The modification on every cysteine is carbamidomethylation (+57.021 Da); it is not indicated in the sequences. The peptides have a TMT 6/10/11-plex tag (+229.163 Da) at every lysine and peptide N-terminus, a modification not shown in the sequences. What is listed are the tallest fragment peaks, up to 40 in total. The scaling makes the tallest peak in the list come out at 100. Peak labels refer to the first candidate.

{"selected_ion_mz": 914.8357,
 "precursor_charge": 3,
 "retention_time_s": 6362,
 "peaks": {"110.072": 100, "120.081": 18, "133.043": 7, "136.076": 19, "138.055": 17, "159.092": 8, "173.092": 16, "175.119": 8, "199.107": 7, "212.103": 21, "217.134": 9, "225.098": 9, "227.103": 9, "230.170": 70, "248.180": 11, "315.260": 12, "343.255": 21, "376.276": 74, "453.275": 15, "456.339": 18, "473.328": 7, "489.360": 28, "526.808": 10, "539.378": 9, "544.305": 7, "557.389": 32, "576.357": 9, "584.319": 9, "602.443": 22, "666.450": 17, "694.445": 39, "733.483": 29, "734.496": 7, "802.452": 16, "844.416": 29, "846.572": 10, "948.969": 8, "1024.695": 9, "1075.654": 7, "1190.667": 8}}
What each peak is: y1 +K (376.276), y2 +I (489.360), y3 +L (602.443), y4 +M (733.483), y5 +I (846.572), y8 +DND (1190.667), b1 +I (343.255), b2 +I (456.339), b3 +T (557.389), b4 +H (694.445), b6(2+) +PN (453.275), b7(2+) +F (526.808), b8(2+) +N(deam) (584.319), b15(2+) (948.969), b3-18 (539.378), a1 (315.260), a4 (666.450), PN internal (212.103), immonium H (110.072), immonium F (120.081), whole tag (230.170)
Plausible peptides: {"IITHPNFN(deam)GNTLDNDIMLIK": "highly likely, 95%"}
Formula: C117[13C]8H202N28[15N]2O36S
Error: +0.9 ppm
Species: Sus scrofa
Residues the ladder does not order: P5-N6, G9-L12, D13-D15

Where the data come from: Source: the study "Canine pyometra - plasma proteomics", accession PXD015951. The specimen is from Canis lupus familiaris. Sample details: material: blood plasma. The peptides come from proteins digested with trypsin. Instrument = Q Exactive Plus.